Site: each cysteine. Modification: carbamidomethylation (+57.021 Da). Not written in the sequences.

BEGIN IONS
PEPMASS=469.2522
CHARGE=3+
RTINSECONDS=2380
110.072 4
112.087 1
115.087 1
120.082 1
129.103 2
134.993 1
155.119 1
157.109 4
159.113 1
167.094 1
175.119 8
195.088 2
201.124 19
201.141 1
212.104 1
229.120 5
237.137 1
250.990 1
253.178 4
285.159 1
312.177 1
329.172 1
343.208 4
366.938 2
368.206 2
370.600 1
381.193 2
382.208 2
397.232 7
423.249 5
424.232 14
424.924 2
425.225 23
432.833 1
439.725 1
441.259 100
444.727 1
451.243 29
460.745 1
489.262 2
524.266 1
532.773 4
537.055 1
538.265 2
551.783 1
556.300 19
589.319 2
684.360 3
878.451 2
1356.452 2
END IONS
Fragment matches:
110.072 imm(H)
112.087 imm(R-NH3)
120.082 imm(F)
157.109 y1-H2O+
175.119 y1+
201.124 a2+
229.120 b2+
312.177 y2+
439.725 y7++
489.262 y8++
524.266 y9-NH3++
532.773 y9++
556.300 y4+
589.319 y10++
684.360 y5+
878.451 y7+
Likeliest peptide: N[Deamidated]LLSVGHQPFHR (0.99)
Calculated monoisotopic mass: 1404.7262 Da
Precursor error: +6.1 ppm
Explained intensity: 27%
Species: Homo sapiens
Observed mass: 1404.735 Da
Order not fixed by the main ion series: N1-L2, G6-H7, P9-F10

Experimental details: The sample comes from Homo sapiens. enzyme=trypsin. For these spectra the fragmentation method was HCD.